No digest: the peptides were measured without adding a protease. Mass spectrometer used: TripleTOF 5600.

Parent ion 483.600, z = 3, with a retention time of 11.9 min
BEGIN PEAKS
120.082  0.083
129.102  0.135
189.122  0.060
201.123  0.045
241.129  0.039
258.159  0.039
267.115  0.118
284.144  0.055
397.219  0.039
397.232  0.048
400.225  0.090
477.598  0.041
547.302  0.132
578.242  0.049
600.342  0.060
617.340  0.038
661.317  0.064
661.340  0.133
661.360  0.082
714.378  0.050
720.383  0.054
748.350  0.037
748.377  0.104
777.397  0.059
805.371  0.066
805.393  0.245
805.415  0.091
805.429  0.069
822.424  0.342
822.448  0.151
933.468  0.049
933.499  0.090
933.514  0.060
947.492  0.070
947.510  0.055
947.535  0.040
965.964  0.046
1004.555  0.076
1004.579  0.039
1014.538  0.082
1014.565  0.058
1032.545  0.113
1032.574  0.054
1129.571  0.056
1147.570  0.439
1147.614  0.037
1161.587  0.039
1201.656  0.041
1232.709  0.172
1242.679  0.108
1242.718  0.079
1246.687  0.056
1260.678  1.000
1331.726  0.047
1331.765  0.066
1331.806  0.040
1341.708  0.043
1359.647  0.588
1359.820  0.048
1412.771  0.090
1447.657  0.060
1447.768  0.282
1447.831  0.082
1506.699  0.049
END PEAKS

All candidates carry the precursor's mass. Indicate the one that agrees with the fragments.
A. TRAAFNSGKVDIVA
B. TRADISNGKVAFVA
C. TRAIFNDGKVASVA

Selected: A, TRAAFNSGKVDIVA.

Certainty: almost certain, 99%
Ion assignments:
* 1260.678 = b(12)
* 1147.570 = b(11)
* 805.393 = b(8)
* 661.340 = b(6)
* 547.302 = b(5)
* 1032.545 = b(10)
* 1242.679 = b(12)-H2O
* 748.377 = b(7)
* 933.499 = b(9)
* 400.225 = b(4)
* 120.082 = F immonium
* 1014.538 = b(10)-H2O
* 1004.555 = a(10)
* 189.122 = y(2)
* 777.397 = a(8)
* 1129.571 = b(11)-H2O
* 1341.708 = b(13)-H2O
* 477.598 = precursor-H2O(3+)
* 258.159 = b(2)
* 241.129 = b(2)-NH3